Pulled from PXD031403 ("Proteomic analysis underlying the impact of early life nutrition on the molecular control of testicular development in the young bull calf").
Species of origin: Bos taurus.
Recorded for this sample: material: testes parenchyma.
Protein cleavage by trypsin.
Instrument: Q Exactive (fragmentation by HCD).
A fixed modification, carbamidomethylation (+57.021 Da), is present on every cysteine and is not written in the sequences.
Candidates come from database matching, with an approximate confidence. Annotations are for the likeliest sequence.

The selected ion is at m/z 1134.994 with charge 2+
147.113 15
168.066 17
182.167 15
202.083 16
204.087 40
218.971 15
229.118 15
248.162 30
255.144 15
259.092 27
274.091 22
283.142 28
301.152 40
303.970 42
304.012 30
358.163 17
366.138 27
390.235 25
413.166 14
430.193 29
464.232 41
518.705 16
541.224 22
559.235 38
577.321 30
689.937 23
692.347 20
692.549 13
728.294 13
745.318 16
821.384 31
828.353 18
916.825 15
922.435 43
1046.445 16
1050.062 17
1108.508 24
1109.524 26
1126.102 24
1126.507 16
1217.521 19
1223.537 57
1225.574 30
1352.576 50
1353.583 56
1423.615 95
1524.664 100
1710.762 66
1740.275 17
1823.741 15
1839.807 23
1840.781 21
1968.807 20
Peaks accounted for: 1524.66 -> y13, 1423.62 -> y12, 1710.76 -> y14, 1223.54 -> y10, 1353.58 -> y11 iso1, 1352.58 -> y11, 922.44 -> y8, 464.23 -> y4, 301.15 -> b3, 559.24 -> b5, 821.38 -> y7, 577.32 -> y5, 248.16 -> y2, 430.19 -> b4, 283.14 -> b3-H2O, 259.09 -> int EE, 1108.51 -> y9, 1839.81 -> y15, 541.22 -> b5-H2O, 692.35 -> y6, 1968.81 -> y16, 828.35 -> b7-H2O, 358.16 -> int VEE, 202.08 -> b2, 1046.45 -> b9, 745.32 -> b6, 229.12 -> int VE, 147.11 -> y1, 413.17 -> b4-NH3, 728.29 -> b6-NH3
Assignment: NSVEEWTAEDWTEDLSETK
Reliability: confident, 99%
Not ruled out: none close
Mods: none | Molecular formula: C97H141N23O40 | Calculated monoisotopic mass: 2267.9706 Da | Explained intensity: 67% | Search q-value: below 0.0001 | Precursor neutral mass: 2267.973 Da